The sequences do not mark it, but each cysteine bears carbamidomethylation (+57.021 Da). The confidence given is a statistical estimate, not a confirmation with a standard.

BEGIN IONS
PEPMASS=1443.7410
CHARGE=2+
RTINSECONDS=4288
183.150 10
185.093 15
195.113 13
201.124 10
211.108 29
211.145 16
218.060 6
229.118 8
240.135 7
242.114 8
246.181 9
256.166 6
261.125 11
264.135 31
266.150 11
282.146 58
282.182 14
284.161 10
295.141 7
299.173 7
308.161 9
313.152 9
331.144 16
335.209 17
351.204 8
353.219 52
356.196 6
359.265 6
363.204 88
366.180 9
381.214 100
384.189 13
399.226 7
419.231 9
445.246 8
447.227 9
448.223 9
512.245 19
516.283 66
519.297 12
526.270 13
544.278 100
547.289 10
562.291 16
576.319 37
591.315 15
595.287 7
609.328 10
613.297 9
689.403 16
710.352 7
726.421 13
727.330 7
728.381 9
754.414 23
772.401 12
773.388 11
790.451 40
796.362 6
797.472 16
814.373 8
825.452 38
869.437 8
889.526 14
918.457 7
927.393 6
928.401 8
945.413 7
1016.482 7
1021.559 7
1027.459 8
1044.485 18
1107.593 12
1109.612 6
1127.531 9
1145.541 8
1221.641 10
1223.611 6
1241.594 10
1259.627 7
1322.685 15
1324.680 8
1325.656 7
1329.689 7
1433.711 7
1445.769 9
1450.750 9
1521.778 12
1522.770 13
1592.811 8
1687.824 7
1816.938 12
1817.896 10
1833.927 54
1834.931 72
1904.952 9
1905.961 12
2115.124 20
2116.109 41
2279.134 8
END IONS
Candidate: (+26)-TTPPSVYPLAPGSAAQTNSMVTLGCLVK (85%)
Mass error: +0.3 ppm
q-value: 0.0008
Precursor neutral mass: 2885.467 Da
Assigned peaks:
201.12 → a2
211.11 → b2-H2O
229.12 → b2
242.11 → internal PGS
246.18 → y2
264.14 → internal PPS-H2O
266.15 → internal PSV-H2O
282.15 → internal PPS
282.18 → internal PLA
284.16 → internal PSV
308.16 → b3-H2O
313.15 → internal APGS
331.14 → internal LGC
359.27 → y3
381.21 → internal PPSV
384.19 → internal PGSAA
445.25 → internal YPLA
447.23 → internal PSVY
512.25 → internal PGSAAQ
519.30 → y4
544.28 → internal PPSVY
576.32 → y5
591.32 → b6-H2O
609.33 → b6
689.40 → y6
790.45 → y7
869.44 → b8
889.53 → y8
1107.59 → y10
1221.64 → y11
1322.69 → y12
1329.69 → y26++
1433.71 → y13-NH3
1450.75 → y13
1521.78 → y14
1522.77 → y14 iso1
1592.81 → y15
1833.93 → y18
1834.93 → y18 iso1
1904.95 → y19
1905.96 → y19 iso1
2115.12 → y21

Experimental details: Proteins were cut into peptides with trypsin. MS2 spectra: HCD, acquired on Q Exactive.